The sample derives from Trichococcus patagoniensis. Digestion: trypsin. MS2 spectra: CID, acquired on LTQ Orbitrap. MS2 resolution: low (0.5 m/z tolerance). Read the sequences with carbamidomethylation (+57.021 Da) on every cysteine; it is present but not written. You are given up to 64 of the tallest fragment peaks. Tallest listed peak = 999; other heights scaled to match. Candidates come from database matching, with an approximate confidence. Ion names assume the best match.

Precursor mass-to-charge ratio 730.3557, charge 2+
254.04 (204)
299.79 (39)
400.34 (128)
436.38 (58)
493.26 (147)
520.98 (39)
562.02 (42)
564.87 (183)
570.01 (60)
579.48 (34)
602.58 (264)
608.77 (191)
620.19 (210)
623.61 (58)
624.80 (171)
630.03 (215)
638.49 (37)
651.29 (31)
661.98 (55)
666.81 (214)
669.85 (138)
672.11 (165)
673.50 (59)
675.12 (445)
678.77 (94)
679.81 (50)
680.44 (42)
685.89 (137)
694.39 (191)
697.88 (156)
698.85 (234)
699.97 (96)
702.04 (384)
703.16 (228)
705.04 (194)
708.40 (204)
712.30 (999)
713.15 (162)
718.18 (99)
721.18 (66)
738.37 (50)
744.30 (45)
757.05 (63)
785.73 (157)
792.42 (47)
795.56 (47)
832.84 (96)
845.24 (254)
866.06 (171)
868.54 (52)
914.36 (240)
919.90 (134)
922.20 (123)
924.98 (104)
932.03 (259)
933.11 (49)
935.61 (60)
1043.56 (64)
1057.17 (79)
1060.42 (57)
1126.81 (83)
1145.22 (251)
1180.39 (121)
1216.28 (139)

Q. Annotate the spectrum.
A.
- y6, 630.03
- y7, 744.30
- y8, 845.24
- y9, 932.03
- y10, 1060.42
- y14²⁺, 673.50
- b12, 1145.22
- b13, 1216.28
- precursor-H2O²⁺, 721.18
- y9 13C, 933.11

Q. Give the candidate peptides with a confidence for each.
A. LAGSAQSTNEADAPK [0.99]

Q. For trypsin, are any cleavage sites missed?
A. No.

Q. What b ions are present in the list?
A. b12 and b13.

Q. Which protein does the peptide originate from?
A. Threonylcarbamoyl-AMP synthase (C8U37_105142, A0A2T5IN47), residues 207 to 221.